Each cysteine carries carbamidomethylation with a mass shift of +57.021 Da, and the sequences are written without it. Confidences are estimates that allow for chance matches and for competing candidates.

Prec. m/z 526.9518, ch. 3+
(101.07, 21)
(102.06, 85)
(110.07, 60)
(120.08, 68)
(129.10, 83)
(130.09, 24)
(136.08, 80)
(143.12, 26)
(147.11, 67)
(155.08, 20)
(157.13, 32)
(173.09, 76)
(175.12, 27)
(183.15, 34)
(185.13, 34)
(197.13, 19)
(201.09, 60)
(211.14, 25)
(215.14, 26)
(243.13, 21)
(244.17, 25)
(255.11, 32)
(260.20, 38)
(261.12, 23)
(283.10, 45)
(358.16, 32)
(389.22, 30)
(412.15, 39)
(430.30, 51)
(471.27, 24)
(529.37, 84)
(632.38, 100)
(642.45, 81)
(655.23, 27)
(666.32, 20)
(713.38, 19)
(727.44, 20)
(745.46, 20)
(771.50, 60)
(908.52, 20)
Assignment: AELEDLYLPYKPK (99%)
Modified residues: none
Chemical formula: C75H115N15O22
Precursor mass error: -0.3 ppm
Bond coverage: 6 of 12
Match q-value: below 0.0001
Measured neutral mass: 1577.834 Da
Order taken from the database: A1-E2, L3-L6, P9-K11
Peak assignments: 147.11 -> y1; 244.17 -> y2; 632.38 -> y5; 745.46 -> y6; 908.52 -> y7; 201.09 -> b2; 129.10 -> y1-H2O; 130.09 -> y1-NH3; 173.09 -> a2; 358.16 -> int. LED; 389.22 -> int. PYK; 102.06 -> immonium E; 136.08 -> immonium Y

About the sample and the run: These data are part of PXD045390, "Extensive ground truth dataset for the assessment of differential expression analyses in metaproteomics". Proteins were digested with trypsin. The measurements used Orbitrap Exploris 480 as the mass spectrometer and HCD for fragmentation.